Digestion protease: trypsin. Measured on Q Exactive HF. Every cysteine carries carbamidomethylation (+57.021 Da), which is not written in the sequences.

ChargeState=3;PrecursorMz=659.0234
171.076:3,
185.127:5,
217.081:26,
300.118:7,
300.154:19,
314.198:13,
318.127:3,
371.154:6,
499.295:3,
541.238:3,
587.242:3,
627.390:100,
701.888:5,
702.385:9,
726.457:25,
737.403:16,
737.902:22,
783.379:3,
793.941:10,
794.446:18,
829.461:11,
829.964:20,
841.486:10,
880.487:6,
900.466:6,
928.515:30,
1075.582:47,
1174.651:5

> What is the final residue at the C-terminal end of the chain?
It is lysine (K).

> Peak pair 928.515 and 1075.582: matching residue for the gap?
That is a gap of 147.067, so it matches phenylalanine (F) (residue mass 147.068).

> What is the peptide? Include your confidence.
TN(deam)TALADLVFSDVPGRVAK
Confidence in the match: fairly high

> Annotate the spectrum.
627.390 → y6
1075.582 → y10
928.515 → y9
217.081 → b2
726.457 → y7
737.902 → y14^2 13C
829.964 → y16^2 13C
300.154 → int LAD
794.446 → y15^2 13C
737.403 → y14^2
314.198 → y6^2
829.461 → y16^2
793.941 → y15^2
841.486 → y8
702.385 → y13^2 13C
300.118 → b3-H2O
371.154 → b4-H2O
900.466 → b9
701.888 → y13^2
1174.651 → y11
185.127 → int AL
783.379 → b8-H2O
318.127 → b3